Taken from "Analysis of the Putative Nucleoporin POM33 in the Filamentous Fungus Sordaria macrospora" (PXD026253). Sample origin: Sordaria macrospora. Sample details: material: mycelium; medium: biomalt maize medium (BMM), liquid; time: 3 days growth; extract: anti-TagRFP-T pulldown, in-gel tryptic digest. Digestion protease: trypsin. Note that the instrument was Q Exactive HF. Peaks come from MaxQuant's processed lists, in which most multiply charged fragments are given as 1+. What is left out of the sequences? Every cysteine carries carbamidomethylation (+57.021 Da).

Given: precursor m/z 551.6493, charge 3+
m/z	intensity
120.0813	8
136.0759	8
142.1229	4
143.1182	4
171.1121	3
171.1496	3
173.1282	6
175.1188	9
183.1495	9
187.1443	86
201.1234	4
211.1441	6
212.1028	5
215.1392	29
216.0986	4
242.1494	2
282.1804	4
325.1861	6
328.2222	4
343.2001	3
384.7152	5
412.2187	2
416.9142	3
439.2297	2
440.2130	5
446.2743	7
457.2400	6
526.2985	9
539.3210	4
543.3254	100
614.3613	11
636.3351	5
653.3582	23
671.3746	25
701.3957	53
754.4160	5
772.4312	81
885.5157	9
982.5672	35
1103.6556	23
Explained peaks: y1 +R at 175.1188 | y4 +GTI at 446.2743 | y5 +P at 543.3254 | y6 +A at 614.3613 | y7 +S at 701.3957 | y8 +A at 772.4312 | y9 +L at 885.5157 | y10 +P at 982.5672 | b2 +TI at 215.1392 | b3 +L at 328.2222 | b7 at 671.3746 | y5-NH3 at 526.2985 | y8-H2O at 754.4160 | b6-H2O at 539.3210 | b7-H2O at 653.3582 | a2 at 187.1443 | LG-CO internal at 143.1182 | LG internal at 171.1121 | PL-CO internal at 183.1495 | PL internal at 211.1441 | NP internal at 212.1028 | TN internal at 216.0986 | LGA internal at 242.1494 | PLA internal at 282.1804 | NPL internal at 325.1861 | LGAT internal at 343.2001
Peptide call: TILGATNPLASAPGTIR, probability 99%
Modifications: none; Molecular formula: C72H125N21O23; Error: +0.2 ppm; Share of listed intensity explained: 86%; Species: Sordaria macrospora